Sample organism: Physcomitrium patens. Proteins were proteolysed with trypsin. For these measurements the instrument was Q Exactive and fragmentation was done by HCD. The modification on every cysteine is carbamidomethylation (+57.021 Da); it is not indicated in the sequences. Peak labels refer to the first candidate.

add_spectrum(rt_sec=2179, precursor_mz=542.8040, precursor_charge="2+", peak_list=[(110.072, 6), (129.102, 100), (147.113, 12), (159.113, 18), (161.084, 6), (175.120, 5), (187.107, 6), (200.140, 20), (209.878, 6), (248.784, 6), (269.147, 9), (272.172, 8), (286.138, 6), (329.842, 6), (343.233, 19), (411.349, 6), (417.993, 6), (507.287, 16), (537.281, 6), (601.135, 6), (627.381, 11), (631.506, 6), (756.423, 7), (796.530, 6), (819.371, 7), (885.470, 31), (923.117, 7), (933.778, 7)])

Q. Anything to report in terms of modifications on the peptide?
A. No, none.

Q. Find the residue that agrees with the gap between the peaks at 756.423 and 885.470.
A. Here the gap is 129.047, a match for glutamate (E) with its residue mass of 129.043.

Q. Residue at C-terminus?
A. That is lysine (K).

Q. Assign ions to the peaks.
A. {"147.113": "y1", "343.233": "y3", "627.381": "y6", "756.423": "y7", "885.470": "y8", "507.287": "y9^2+", "200.140": "b2", "129.102": "y1-H2O"}

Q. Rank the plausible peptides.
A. AKEEGNLPVK
P(correct): 0.99

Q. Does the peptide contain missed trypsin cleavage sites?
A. 1, after K2.